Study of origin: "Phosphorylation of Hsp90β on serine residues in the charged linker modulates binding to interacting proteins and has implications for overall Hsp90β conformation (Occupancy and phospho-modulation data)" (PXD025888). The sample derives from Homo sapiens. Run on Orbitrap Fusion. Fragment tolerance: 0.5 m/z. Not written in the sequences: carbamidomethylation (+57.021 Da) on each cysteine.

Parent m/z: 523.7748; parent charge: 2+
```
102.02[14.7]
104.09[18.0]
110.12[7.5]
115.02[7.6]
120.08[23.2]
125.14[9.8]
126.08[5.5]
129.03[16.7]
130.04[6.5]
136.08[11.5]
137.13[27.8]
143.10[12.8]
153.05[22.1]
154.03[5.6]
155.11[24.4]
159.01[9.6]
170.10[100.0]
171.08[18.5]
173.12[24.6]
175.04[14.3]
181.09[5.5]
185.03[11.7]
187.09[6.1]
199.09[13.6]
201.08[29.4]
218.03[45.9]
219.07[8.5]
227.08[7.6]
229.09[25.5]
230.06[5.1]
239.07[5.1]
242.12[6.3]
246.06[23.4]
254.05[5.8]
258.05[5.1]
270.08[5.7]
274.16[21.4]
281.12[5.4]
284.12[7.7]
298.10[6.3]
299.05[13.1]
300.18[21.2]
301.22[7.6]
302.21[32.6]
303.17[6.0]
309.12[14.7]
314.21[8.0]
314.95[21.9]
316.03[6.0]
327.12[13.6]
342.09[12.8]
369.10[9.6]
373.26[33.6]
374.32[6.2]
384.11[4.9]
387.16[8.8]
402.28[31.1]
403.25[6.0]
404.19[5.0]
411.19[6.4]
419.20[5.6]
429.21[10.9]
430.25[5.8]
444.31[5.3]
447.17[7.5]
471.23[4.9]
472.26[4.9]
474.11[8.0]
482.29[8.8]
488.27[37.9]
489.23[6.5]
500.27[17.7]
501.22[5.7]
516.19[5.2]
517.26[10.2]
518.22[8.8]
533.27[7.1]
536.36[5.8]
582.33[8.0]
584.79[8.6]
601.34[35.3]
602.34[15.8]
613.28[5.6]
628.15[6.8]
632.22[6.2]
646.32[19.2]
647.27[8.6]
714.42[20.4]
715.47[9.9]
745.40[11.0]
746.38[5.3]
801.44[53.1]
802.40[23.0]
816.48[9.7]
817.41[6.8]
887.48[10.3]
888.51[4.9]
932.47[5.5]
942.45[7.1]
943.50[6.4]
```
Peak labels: {"155.11": "y1 +K[Label:13C(6)15N(2)]", "302.21": "y2 +F", "373.26": "y3 +A", "488.27": "y4 +D", "601.34": "y5 +I", "714.42": "y6 +I", "801.44": "y7 +S", "932.47": "y8 +M", "246.06": "b2 +NM", "745.40": "b7", "137.13": "y1-H2O", "471.23": "y4-NH3", "229.09": "b2-NH3", "429.21": "b4-NH3", "218.03": "a2", "646.32": "a6", "104.09": "imm. M", "120.08": "imm. F", "374.32": "y3 13C", "489.23": "y4 13C", "602.34": "y5 13C", "715.47": "y6 13C", "746.38": "b7 13C", "802.40": "y7 13C"}
Peptide call: NMSIIDAFK[Label:13C(6)15N(2)]
Assignment confidence: 99%
Chemical formula: C40[13C]6H75N9[15N]2O14S
Explained intensity: 38%
Cleavages seen: 8 of 8
Observed mass: 1045.535 Da
Stretches of unproven order: none